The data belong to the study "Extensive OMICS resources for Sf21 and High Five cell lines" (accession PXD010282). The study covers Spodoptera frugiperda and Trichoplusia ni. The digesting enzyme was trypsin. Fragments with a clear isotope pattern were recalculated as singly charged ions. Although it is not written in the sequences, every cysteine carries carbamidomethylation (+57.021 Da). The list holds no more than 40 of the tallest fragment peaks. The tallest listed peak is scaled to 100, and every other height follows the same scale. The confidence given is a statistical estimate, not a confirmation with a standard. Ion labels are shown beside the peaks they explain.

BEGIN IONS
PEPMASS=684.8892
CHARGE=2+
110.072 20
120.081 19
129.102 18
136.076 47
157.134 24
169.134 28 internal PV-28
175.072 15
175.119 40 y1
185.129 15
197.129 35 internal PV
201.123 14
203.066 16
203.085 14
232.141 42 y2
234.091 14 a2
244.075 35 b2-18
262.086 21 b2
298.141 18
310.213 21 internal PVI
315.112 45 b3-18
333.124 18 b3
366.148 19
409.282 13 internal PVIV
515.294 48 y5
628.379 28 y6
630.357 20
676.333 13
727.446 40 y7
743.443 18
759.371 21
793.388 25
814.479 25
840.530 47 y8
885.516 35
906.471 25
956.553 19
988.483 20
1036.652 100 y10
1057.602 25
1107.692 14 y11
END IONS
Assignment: CTAPVIVLPVSGR
Confidence: almost certain, 99%
Mods: only the fixed ones
Calculated mass: 1367.7595 Da
Cleavages seen: 8 of 12
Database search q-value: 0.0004
Precursor neutral mass: 1367.764 Da
Order not shown by the fragments: C1-T2, P4-V5, P9-S11